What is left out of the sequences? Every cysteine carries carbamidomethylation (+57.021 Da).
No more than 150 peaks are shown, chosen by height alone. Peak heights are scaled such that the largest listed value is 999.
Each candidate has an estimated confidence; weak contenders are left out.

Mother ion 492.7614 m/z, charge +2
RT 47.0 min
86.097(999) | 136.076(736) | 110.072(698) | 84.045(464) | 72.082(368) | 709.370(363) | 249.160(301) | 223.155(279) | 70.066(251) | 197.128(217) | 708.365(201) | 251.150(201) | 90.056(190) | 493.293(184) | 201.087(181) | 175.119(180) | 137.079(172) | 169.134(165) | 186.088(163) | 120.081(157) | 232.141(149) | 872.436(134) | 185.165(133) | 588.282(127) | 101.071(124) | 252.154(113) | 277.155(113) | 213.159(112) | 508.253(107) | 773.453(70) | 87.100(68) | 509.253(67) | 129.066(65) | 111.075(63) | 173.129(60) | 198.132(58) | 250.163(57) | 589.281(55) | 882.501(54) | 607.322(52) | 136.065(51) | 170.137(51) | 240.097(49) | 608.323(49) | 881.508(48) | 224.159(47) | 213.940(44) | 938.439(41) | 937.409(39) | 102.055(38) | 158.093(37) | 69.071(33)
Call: IYTVFEGR - 0.99
Modified residues: none
Elemental formula: C46H69N11O13
Calculated mass: 983.5076 Da
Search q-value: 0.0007
Measured neutral mass: 983.508 Da
Assigned peaks: L/I immonium 86.097, Y immonium 136.076, E-H2O immonium 84.045, V immonium 72.082, a2 249.160, y6 708.365, y1 175.119, Y immonium 13C 137.079, F immonium 120.081, y2 232.141, b2 277.155, y4 508.253, L/I immonium 13C 87.100, y4 13C 509.253, a2 13C 250.163, y5 607.322, E immonium 102.055, y1-NH3 158.093

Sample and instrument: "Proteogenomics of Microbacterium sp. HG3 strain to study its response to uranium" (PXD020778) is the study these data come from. The sample derives from Microbacterium sp. Sample conditions: strain: HG3. The peptides come from proteins digested with trypsin. MS used: Q Exactive HF.